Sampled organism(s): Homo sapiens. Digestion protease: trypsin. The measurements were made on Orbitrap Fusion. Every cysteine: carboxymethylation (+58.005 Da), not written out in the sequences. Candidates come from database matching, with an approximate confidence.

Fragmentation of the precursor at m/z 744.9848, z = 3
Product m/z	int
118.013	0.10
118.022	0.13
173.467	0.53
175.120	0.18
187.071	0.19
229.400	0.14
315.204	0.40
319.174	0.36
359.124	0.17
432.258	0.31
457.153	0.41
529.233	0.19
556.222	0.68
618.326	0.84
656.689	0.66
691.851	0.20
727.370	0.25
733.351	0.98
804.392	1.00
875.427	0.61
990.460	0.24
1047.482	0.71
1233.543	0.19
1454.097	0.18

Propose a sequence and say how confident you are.
* SCHAVSQTQGEGDAADGEIGSR	almost certain, 99%

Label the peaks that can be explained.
{"y8": 804.392, "y7": 733.351, "y6": 618.326, "y11": 1047.482, "b5": 556.222, "y9": 875.427, "b4": 457.153, "y3": 319.174, "y4": 432.258, "y10": 990.460, "int(GE)": 187.071, "y13": 1233.543, "y1": 175.120, "int(GEGD)": 359.124}

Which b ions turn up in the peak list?
b4 and b5.